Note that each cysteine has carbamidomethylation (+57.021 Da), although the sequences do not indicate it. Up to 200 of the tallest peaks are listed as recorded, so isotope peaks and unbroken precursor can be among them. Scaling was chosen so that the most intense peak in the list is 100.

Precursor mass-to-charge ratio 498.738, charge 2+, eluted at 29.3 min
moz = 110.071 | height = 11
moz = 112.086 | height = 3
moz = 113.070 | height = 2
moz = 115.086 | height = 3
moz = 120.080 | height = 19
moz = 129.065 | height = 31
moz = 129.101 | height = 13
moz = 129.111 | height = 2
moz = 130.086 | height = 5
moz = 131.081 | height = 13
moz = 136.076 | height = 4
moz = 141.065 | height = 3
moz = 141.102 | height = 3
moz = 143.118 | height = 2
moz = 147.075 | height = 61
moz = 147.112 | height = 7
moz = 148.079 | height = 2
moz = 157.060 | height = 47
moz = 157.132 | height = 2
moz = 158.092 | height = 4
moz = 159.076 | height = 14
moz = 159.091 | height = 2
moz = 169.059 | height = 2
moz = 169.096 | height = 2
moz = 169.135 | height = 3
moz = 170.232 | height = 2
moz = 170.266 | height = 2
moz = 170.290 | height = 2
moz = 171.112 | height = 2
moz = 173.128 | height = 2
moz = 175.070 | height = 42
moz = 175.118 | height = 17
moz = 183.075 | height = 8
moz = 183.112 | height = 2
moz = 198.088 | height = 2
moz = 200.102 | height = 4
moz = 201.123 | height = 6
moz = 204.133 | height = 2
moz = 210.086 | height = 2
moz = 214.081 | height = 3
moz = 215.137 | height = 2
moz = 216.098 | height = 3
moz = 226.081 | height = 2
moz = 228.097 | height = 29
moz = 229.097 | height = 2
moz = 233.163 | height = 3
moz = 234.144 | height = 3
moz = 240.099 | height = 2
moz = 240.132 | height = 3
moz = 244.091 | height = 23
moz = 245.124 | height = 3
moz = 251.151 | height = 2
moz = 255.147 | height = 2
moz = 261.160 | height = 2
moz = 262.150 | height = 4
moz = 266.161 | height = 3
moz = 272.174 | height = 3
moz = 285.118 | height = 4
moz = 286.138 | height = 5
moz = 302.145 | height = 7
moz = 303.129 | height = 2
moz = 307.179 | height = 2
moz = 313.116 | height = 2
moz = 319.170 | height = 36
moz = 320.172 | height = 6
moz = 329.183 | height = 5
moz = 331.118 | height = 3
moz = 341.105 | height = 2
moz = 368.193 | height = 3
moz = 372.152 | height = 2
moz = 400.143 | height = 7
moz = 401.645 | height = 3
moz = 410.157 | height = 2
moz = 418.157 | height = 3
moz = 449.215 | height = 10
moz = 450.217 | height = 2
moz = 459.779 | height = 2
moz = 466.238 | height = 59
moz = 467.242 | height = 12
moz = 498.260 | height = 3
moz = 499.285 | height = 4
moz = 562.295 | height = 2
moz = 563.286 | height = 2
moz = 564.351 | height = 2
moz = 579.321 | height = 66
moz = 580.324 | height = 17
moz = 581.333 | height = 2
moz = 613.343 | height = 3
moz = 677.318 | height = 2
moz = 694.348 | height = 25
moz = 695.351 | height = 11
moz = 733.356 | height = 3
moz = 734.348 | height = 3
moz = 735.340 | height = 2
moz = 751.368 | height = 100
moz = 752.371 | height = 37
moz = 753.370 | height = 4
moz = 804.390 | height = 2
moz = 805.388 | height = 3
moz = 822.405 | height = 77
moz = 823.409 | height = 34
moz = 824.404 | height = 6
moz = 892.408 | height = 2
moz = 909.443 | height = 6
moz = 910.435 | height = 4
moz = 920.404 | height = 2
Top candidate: SSAGDLFGSR (99%)
Elemental formula: C41H65N13O16
Monoisotopic mass: 995.4672 Da
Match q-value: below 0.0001
Neutral mass: 995.461 Da
Residues whose order the peaks leave open: none
Fragment assignments: 112.09 (immonium R-NH3), 120.08 (immonium F), 129.07 (int(AG)), 129.11 (immonium R), 131.08 (int(SA-CO)), 141.07 (int(SA-H2O)), 147.08 (a2), 148.08 (a2 isotope), 157.06 (b2-H2O), 158.09 (y1-NH3), 159.08 (int(SA)), 175.07 (b2), 175.12 (y1), 198.09 (int(SAG-H2O)), 216.10 (int(SAG)), 228.10 (b3-H2O), 229.10 (b3-H2O isotope), 233.16 (int(LF-CO)), 244.09 (int(AGD)), 245.12 (y2-NH3), 261.16 (int(LF)), 262.15 (y2), 285.12 (b4-H2O), 286.14 (int(GDL)), 302.15 (y3-NH3), 303.13 (b4), 319.17 (y3), 320.17 (y3 isotope), 400.14 (b5-H2O), 418.16 (b5), 449.22 (y4-NH3), 450.22 (y4-NH3 isotope), 466.24 (y4), 467.24 (y4 isotope), 562.30 (y5-NH3), 579.32 (y5), 580.32 (y5 isotope), 677.32 (y6-NH3), 694.35 (y6), 695.35 (y6 isotope), 733.36 (y7-H2O), 734.35 (y7-NH3), 751.37 (y7), 752.37 (y7 isotope), 753.37 (y7 2nd isotope), 804.39 (y8-H2O), 822.41 (y8), 823.41 (y8 isotope), 892.41 (y9-NH3), 909.44 (y9)

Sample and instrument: Enzyme used for proteolysis: trypsin. The instrument in this experiment was Orbitrap Exploris 480; ions were fragmented by HCD.